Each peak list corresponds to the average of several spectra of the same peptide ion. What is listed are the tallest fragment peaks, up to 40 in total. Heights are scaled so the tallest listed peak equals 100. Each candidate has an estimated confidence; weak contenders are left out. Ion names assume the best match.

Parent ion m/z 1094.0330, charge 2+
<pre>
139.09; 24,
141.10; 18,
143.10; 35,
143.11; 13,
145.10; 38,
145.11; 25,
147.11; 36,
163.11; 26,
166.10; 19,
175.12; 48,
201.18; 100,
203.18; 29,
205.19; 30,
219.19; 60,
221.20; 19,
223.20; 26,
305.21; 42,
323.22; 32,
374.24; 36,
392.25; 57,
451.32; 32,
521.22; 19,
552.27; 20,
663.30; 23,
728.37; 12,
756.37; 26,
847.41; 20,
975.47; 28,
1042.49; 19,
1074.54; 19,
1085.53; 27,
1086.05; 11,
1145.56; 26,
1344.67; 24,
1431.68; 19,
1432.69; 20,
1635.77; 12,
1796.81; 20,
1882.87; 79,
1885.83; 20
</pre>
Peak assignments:
- y1+, 175.12
- tag ion, 305.21
- b1+, 392.25
- y4+, 521.22
- b2+, 552.27
- y6+, 663.30
- a4+, 728.37
- b4+, 756.37
- y8+, 847.41
- y9+, 975.47
- b7+, 1042.49
- y10+, 1074.54
- parent-NH3++, 1085.53
- parent-NH3++ M+1, 1086.05
- y11+, 1145.56
- y13+, 1344.67
- y14+, 1431.68
- y14+ M+1, 1432.69
- y16+, 1635.77
Top hit: [iTRAQ8plex]-SC[Carbamidomethyl]GFSAQAVQALAAC[Carbamidomethyl]GER
Posterior probability: 0.99
Could also be: none found
PTMs: an iTRAQ 8-plex tag on the N-terminus, carbamidomethylation on C2 and carbamidomethylation on C15; Chemical formula: C83[13C]7H147N28[15N]O30S2; Monoisotopic mass: 2186.0515 Da; Intensity explained: 40%

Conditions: The sample comes from Escherichia coli. For these spectra the fragmentation method was HCD.